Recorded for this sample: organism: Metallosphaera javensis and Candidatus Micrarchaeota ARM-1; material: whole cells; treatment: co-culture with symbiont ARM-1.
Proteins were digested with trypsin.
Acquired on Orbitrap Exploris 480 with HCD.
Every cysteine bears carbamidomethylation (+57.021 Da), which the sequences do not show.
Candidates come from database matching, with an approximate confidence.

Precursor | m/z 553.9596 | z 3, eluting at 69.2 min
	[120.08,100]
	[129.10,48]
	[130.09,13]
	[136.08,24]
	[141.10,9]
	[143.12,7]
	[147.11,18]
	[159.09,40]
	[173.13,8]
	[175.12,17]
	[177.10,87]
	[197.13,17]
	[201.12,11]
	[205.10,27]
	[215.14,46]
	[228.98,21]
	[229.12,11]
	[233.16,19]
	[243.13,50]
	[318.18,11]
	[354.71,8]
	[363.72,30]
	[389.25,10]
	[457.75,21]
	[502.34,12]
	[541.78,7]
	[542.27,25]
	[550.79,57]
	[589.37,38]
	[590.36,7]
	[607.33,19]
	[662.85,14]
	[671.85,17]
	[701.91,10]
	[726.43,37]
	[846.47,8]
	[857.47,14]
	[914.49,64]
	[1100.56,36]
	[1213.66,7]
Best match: GFIEIWGMHSLLTR
Probability: 99%
Mods: none
Molecular formula: C77H118N20O19S
Precursor error: -2.0 ppm
Matched intensity: 81%
Bond coverage: 11 of 13
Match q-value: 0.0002
Peaks accounted for: {"120.08": "immonium F", "159.09": "immonium W", "173.13": "internal-SL-CO", "175.12": "y1+", "177.10": "a2+", "197.13": "internal-LT-H2O", "201.12": "internal-SL", "205.10": "b2+", "215.14": "internal-LT", "243.13": "internal-IE", "318.18": "b3+", "354.71": "y6-H2O++", "363.72": "y6++", "389.25": "y3+", "457.75": "y8++", "502.34": "y4+", "541.78": "y9-H2O++", "542.27": "y9-NH3++", "550.79": "y9++", "589.37": "y5+", "607.33": "y10++", "662.85": "y11-H2O++", "671.85": "y11++", "726.43": "y6+", "857.47": "y7+", "914.49": "y8+", "1100.56": "y9+", "1213.66": "y10+"}